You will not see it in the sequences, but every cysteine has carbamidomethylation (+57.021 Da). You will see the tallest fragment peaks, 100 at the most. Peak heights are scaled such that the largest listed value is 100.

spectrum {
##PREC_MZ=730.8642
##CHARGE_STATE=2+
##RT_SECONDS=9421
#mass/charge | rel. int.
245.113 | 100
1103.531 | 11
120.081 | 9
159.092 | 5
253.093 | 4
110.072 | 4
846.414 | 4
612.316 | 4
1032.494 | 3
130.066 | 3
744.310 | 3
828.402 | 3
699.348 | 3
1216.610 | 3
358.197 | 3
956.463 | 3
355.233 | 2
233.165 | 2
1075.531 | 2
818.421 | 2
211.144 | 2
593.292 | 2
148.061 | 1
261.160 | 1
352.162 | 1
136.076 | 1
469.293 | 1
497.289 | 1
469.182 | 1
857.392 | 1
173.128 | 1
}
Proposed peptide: FLVHDSFWALPE
Reliability: 99%
Modifications: none
Elemental formula: C72H97N15O18
Mass error: +0.2 ppm
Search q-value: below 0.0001
Neutral mass: 1459.714 Da
Order not fixed by the main ion series: F1-L2, V3-H4
Assigned peaks:
110.07,H immonium
120.08,F immonium
148.06,y1
159.09,W immonium
211.14,LP internal
233.17,a2
245.11,y2
253.09,HD internal
261.16,b2
352.16,VHD internal
358.20,y3
469.29,a4
497.29,b4
612.32,b5
699.35,b6
818.42,a7
828.40,b7-H2O
846.41,b7
1032.49,b8
1075.53,a9
1103.53,b9
1216.61,b10

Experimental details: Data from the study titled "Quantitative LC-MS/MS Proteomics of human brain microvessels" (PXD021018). Origin (species): Homo sapiens. Conditions of this sample: material: brain microvessels; extract: tryptic peptides (FASP). Proteolysis: trypsin. Instrument: Q Exactive HF; fragmentation: HCD.